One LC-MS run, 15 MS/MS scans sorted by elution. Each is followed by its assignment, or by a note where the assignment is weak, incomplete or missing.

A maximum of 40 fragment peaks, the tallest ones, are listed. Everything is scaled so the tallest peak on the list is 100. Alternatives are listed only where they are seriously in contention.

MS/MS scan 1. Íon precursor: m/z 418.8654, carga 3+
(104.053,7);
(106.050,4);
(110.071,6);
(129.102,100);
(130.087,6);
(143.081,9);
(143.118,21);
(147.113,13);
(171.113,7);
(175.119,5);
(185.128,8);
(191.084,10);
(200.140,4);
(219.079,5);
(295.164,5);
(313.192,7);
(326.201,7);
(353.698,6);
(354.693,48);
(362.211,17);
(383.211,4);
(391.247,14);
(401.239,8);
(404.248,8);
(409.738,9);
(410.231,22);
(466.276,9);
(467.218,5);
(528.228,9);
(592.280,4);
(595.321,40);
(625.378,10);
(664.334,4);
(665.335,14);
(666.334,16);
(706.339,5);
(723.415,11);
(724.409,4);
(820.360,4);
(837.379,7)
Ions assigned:
y9(2+) 528.228
y7 837.379
Imm-M 104.053
y6 706.339
b2 200.140
y10(2+) 592.280
y1 106.050
y7-NH3 820.360
Possible identities:
* AKSMMDKDKNS | 0.90
Share of listed intensity explained: 9% | Protein's organism: Akkermansia muciniphila

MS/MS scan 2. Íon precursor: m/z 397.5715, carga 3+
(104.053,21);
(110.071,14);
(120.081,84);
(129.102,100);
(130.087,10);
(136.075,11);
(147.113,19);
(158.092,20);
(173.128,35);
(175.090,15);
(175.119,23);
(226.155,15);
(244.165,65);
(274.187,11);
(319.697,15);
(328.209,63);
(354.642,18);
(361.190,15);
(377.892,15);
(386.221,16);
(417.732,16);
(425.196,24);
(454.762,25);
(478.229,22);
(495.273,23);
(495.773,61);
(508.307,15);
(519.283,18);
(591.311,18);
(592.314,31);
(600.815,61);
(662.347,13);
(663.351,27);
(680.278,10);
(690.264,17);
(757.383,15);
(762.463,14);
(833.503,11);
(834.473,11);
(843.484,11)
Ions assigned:
y1-H2O 129.102
y2 244.165
a2 158.092
y1 147.113
b7(2+) 417.732
y2-H2O 226.155
b6(2+) 361.190
Imm-H 110.071
y1-NH3 130.087
Possible identities:
* NALRHEIIPK | 0.90
Share of listed intensity explained: 27% | Protein's organism: Akkermansia muciniphila

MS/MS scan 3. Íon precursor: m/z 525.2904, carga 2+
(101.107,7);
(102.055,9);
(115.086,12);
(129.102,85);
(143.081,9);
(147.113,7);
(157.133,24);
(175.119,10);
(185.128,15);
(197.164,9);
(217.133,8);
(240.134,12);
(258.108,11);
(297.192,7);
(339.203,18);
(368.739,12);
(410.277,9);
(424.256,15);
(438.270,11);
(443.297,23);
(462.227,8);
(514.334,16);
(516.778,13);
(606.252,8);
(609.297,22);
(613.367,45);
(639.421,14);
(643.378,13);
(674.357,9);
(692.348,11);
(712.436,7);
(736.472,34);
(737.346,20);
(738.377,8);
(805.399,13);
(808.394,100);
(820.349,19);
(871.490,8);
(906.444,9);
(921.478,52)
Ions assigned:
y7 808.394
y8 921.478
y5 609.297
b4-NH3 424.256
prec-NH3(2+) 516.778
y1 175.119
Imm-E 102.055
y4 462.227
a1 101.107
Possible identities:
* KLAQFEASR | 0.99
Share of listed intensity explained: 32% | Protein's organism: Akkermansia muciniphila

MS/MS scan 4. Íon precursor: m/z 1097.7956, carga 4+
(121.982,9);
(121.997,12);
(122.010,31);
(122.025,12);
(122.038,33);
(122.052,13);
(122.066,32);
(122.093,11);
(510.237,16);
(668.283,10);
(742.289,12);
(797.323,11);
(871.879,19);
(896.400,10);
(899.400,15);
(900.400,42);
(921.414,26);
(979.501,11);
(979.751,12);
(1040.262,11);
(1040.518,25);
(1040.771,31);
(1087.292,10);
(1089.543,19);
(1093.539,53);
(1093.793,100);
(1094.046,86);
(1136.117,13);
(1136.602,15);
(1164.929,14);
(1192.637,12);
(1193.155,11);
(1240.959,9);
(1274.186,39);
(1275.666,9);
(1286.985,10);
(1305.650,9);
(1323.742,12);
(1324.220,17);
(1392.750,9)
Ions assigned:
prec-NH3(4+) iso1 1093.793
prec-NH3(4+) iso2 1094.046
prec-NH3(4+) 1093.539
y22(2+) 1274.186
b16(2+) 921.414
b15(2+) 871.879
y30(3+) 1164.929
y20(2+) 1136.117
y21(2+) 1192.637
b7 797.323
b6 668.283
b8 896.400
y34(3+) 1305.650
y32(3+) 1240.959
Possible identities:
* MVNEGHEVGNHTWNHVYLSKVPREKAESQLQSTNEAIR | 0.60
* anything else | 0.40

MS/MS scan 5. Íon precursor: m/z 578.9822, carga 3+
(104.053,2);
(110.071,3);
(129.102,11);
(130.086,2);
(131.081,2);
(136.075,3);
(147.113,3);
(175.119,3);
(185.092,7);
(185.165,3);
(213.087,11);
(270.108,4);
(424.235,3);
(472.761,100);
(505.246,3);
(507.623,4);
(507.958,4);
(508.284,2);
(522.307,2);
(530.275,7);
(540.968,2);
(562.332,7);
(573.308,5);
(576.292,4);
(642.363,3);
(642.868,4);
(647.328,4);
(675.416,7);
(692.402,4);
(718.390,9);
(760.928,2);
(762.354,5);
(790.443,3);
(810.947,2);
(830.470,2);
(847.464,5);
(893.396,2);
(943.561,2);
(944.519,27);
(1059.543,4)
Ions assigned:
y1-H2O 129.102
y13(2+) 718.390
y5 562.332
prec-NH3(3+) 573.308
y1 147.113
y15(2+) 810.947
y15(3+) 540.968
y1-NH3 130.086
Possible identities:
* NGKGDVVREFALACKK | 0.90
Share of listed intensity explained: 14% | Protein's organism: Akkermansia muciniphila
Another precursor seems to contribute: SAQKVQAEMDAAMQAR (3+), giving y1 175.119, y5 576.292, y6 647.328, y7 762.354, y8 893.396

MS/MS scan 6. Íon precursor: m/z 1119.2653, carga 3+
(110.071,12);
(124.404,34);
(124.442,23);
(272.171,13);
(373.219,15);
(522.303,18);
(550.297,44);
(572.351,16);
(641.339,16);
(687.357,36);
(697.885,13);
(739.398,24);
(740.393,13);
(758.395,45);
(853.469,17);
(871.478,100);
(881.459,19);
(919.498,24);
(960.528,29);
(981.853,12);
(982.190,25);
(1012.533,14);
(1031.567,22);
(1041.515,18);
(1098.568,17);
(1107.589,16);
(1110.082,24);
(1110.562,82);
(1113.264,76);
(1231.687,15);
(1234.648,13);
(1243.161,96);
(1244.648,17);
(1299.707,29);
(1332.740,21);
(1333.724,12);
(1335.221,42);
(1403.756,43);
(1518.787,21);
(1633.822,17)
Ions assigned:
b8 871.478
y25(2+) 1243.161
prec-H2O(3+) 1113.264
b7 758.395
b5 550.297
y28(2+) 1403.756
y27(2+) 1335.221
b6 687.357
y9 960.528
y26(2+) 1299.707
b15-H2O(2+) 739.398
b18(2+) 919.498
y10 1031.567
y15 1518.787
y13 1332.740
y17(2+) 881.459
a5 522.303
b8-H2O 853.469
y16 1633.822
b13(2+) 641.339
y5 572.351
y3 373.219
y12 1231.687
b20(2+) 1012.533
b14(2+) 697.885
y2 272.171
b7-H2O 740.393
y25-NH3(2+) 1234.648
Imm-H 110.071
Possible identities:
* EVLAHHAIPAGANLTVKDGETISAGTMVAKTPR | 0.99
Share of listed intensity explained: 75% | Protein's organism: Akkermansia muciniphila

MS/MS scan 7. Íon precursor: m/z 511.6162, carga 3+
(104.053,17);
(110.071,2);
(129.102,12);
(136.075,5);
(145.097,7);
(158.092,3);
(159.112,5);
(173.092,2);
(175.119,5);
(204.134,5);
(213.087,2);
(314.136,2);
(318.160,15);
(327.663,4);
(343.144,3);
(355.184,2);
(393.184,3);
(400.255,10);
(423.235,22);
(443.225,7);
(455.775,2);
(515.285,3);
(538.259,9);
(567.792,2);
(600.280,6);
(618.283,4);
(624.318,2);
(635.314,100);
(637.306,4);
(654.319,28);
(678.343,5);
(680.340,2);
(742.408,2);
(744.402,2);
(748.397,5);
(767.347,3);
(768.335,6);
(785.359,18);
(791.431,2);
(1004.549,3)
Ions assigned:
y1-H2O 129.102
y4 400.255
a2 145.097
y6 678.343
y2 204.134
Imm-Y 136.075
y5 515.285
y10 1004.549
b8 742.408
b2 173.092
y7 791.431
Possible identities:
* TADLKGGVLYDPVGK | 0.90
Share of listed intensity explained: 17% | Protein's organism: Akkermansia muciniphila
Another precursor seems to contribute: NAKEPNMLPDTFR (3+), giving y1 175.119, y3 423.235, b4 443.225, y4 538.259, y5 635.314, b6 654.319, y6 748.397, b7 785.359

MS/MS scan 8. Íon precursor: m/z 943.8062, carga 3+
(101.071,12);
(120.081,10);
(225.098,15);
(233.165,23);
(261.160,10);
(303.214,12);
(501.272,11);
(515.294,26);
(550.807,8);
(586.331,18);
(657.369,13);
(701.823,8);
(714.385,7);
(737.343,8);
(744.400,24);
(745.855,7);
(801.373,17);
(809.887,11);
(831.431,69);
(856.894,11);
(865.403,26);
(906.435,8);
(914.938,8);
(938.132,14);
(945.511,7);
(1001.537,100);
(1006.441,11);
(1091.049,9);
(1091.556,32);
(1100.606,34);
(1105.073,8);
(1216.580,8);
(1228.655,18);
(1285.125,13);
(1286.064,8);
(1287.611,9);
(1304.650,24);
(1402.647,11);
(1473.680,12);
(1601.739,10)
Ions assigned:
y10 1001.537
y8 831.431
y11 1100.606
y4 515.294
b15(2+) 865.403
y7 744.400
a2 233.165
y5 586.331
y12 1228.655
b14(2+) 801.373
prec-NH3(3+) 938.132
y6 657.369
y24(2+) 1285.125
b13 1473.680
Imm-Q 101.071
y2 303.214
b8 1006.441
b12 1402.647
b15-NH3(2+) 856.894
y10(2+) 501.272
b2 261.160
Imm-F 120.081
b14 1601.739
b11 1287.611
y11(2+) 550.807
b16(2+) 914.938
b12(2+) 701.823
b13(2+) 737.343
b10 1216.580
y21(2+) 1105.073
y14(2+) 714.385
Possible identities:
* LFDNMNDRPLADAQQVGISSAAPDRK | 0.99
Share of listed intensity explained: 82% | Protein's organism: Akkermansia muciniphila

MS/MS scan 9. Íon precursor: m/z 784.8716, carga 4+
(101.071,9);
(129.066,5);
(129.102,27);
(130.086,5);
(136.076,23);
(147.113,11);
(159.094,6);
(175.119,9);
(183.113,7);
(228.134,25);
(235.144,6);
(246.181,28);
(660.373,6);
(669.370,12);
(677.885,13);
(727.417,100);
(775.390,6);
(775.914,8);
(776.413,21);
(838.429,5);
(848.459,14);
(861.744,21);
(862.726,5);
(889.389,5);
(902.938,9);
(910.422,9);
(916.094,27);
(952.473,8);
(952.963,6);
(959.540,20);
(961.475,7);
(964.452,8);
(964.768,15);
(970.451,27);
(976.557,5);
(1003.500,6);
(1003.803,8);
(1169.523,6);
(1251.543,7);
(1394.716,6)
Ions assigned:
y2 246.181
y1-H2O 129.102
y24(3+) 970.451
y23(3+) 916.094
b3 228.134
Imm-Y 136.076
y22(3+) 861.744
y1 147.113
a2 101.071
y8 961.475
y7 775.390
y6 660.373
Imm-W 159.094
b2 129.066
y1-NH3 130.086
Possible identities:
* GAVYYGMDRENWTKAGTFQWDKNGDVK | 0.90
Share of listed intensity explained: 42% | Protein's organism: Akkermansia muciniphila

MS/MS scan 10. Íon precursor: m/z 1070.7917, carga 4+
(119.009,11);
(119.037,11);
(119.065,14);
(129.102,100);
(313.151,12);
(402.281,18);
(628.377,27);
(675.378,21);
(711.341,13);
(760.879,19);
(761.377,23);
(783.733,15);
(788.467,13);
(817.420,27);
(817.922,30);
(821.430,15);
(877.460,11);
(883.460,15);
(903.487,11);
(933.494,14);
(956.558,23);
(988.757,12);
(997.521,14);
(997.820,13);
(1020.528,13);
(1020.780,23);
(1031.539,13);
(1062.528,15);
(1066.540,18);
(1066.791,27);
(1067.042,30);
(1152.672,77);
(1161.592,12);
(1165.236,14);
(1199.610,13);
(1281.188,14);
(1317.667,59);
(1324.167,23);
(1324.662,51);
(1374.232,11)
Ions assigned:
y1-H2O 129.102
b24(2+) iso1 1324.662
prec-NH3(4+) iso2 1067.042
prec-NH3(4+) iso1 1066.791
b24(2+) 1324.167
y6 675.378
prec-NH3(4+) 1066.540
y3 402.281
y9 1031.539
y7 788.467
b19-NH3(2+) 1020.528
b3-H2O 313.151
y30(3+) 1161.592
y8 903.487
Possible identities:
* SDKPGSIITEDLKLHDHLGYQLVSVQDMEQDIASDVRK | 0.60
* anything else | 0.40

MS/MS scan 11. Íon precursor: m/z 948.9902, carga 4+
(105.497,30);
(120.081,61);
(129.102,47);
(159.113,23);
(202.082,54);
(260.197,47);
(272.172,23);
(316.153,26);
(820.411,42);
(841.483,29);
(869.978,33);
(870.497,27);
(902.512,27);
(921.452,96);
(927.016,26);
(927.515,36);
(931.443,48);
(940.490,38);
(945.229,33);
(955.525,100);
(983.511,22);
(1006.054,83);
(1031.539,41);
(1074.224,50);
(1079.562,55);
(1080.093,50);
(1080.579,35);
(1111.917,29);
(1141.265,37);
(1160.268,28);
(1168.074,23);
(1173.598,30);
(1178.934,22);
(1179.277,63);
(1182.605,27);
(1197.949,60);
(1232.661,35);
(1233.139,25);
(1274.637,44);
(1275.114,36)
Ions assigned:
y18(2+) 955.525
y19(2+) 1006.054
y33(3+) iso1 1179.277
Imm-F 120.081
y34(3+) 1197.949
b2 202.082
y29(3+) 1074.224
y1-H2O 129.102
y2 260.197
y17(2+) iso1 927.515
y16(2+) 869.978
y30(3+) 1111.917
y15(2+) 841.483
y8 902.512
y17(2+) 927.016
y33(3+) 1178.934
Possible identities:
* SNGGGSLEEVRLMTGFFTGNGPVVQIKDTRGNVDIK | 0.90
Share of listed intensity explained: 47% | Protein's organism: Akkermansia muciniphila

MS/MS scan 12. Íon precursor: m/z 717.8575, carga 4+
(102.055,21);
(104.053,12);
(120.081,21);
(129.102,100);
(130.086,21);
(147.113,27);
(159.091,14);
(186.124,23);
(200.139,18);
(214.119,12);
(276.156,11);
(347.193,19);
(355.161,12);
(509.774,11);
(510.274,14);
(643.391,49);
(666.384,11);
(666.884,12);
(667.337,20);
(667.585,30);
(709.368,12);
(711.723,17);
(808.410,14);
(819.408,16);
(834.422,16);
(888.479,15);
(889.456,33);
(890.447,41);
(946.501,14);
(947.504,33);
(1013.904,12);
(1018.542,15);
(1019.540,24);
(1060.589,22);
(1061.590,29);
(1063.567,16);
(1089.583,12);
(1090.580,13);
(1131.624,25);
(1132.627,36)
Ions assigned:
y22(3+) 889.456
y22(4+) iso1 667.585
Imm-E 102.055
y22(4+) 667.337
y14-NH3(2+) 834.422
Imm-W 159.091
Imm-M 104.053
y18(3+) 709.368
Possible identities:
* TTPEQWAEQLENTKAPWGEIRMPR | 0.55
* LIEENAGQFSDNGWFASTVAEVRAEK | 0.15
* anything else | 0.30
The evidence is split between these peptides.

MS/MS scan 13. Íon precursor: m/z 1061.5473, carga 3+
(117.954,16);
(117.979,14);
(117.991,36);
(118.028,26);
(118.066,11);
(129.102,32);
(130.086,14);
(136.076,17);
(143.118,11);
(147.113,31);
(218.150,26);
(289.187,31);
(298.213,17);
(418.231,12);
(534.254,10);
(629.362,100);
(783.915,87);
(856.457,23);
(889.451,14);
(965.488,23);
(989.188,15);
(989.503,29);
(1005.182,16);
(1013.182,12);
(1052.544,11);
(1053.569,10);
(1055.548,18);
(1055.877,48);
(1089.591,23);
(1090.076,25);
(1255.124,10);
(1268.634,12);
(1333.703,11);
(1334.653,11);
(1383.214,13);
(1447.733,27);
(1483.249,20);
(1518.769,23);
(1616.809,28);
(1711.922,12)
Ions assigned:
y12(2+) 629.362
y15(2+) 783.915
prec-NH3(3+) 1055.877
y1-H2O 129.102
y3 289.187
y1 147.113
b14 1616.809
b26(2+) 1447.733
y2 218.150
y20(2+) 1089.591
b28(2+) 1518.769
b27(2+) 1483.249
prec-H2O(3+) 1055.548
Imm-Y 136.076
y17-NH3(2+) 889.451
y1-NH3 130.086
b25(2+) 1383.214
y4 418.231
a2 143.118
b5 534.254
Possible identities:
* AVYEALGWDVRQIDGHDIRAIESAVEAAK | 0.90
Share of listed intensity explained: 63% | Protein's organism: Akkermansia muciniphila

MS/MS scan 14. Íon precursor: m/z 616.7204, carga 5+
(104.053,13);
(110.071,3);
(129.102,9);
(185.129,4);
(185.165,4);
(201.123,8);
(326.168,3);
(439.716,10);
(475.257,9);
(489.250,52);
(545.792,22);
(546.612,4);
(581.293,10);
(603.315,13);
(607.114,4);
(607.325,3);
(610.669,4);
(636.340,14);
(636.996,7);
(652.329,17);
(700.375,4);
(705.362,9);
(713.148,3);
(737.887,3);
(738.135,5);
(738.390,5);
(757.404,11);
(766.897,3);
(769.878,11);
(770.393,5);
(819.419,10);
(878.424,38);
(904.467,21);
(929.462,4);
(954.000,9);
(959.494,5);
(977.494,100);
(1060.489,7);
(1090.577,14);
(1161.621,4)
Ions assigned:
b17(2+) 904.467
y18(3+) 636.340
Imm-M 104.053
b17(3+) 603.315
y14(2+) 769.878
b7 757.404
y15(2+) 819.419
y13(2+) 705.362
y1-H2O 129.102
y18(2+) 954.000
y2-NH3 201.123
b10 1060.489
b6 700.375
y15(3+) 546.612
Imm-H 110.071
Possible identities:
* MADRILGMGDIVGLVEHAAARIDEEQAAK | 0.90
Share of listed intensity explained: 30% | Protein's organism: Akkermansia muciniphila

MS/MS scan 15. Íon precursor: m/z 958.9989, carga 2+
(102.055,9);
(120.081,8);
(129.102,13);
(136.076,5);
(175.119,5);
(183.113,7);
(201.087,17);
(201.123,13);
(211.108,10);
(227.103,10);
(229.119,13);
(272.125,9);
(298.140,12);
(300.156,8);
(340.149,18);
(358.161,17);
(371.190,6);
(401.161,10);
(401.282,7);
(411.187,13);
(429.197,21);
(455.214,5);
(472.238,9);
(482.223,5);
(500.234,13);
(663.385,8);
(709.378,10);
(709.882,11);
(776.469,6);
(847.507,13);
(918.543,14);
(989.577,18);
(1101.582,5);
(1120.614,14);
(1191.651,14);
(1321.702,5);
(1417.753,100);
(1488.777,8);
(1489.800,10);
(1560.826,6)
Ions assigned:
y13 1417.753
b4 429.197
y9 989.577
b3-H2O 340.149
b3 358.161
internal-EA 201.087
y11 1191.651
y10 1120.614
y8 918.543
b4-H2O 411.187
y7 847.507
b5 500.234
a2 201.123
b2 229.119
internal-APE 298.140
y13(2+) iso1 709.882
y13(2+) 709.378
b2-H2O 211.108
internal-PE 227.103
internal-EAA 272.125
a5 472.238
a1 102.055
Imm-F 120.081
y5 663.385
y14 1488.777
internal-VEA 300.156
y3 401.282
internal-VEAA 371.190
y6 776.469
y1 175.119
b5-H2O 482.223
Possible identities:
* EVEAAPEAMAAALFDLLR | 0.99
Share of listed intensity explained: 87% | Protein's organism: Akkermansia muciniphila

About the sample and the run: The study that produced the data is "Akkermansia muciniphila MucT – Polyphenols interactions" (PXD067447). Biological source: Akkermansia muciniphila ATCC BAA-835. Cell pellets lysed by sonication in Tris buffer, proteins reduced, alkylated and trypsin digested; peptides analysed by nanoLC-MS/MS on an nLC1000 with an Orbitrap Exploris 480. Experimental condition: strain: MucT (ATCC BAA-835); material: cells; medium: basal medium; treatment: vehicle control; time: 21 h. Proteins were digested with trypsin. Fragmentation: HCD; instrument: Orbitrap Exploris 480.